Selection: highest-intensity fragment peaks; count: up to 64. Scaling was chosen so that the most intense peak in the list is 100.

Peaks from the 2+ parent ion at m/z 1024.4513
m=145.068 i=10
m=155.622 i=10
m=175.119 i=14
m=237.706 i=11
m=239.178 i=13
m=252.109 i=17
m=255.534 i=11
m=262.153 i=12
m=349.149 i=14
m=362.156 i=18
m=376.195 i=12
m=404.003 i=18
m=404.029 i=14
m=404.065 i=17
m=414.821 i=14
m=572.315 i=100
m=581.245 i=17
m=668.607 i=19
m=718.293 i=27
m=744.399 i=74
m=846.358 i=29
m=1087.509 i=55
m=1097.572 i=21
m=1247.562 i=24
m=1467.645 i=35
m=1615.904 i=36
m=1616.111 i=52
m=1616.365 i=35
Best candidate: HNQSNHQDNNDATPVNSR (99%)
PTMs: none; Elemental formula: C79H122N32O33; Matched intensity: 56%; Source protein: PID domain-containing protein (G4LX29); Organism: Schistosoma mansoni; Precursor neutral mass: 2046.888 Da; Stretches of unproven order: H1-N2, Q3-N5, N9-D11, A12-T13, P14-V15
Fragment assignments: 175.119 (y1); 252.109 (b2); 262.153 (y2); 362.156 (b3-H2O); 376.195 (y3); 572.315 (y5); 581.245 (b5); 718.293 (b6); 744.399 (y7); 846.358 (b7); 1087.509 (y10); 1467.645 (y13)

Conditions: The sample under study is from Schistosoma mansoni. Experimental condition: material: esophageal fragment; time: adult, 45 days after mouse infection. The peptides come from proteins digested with trypsin.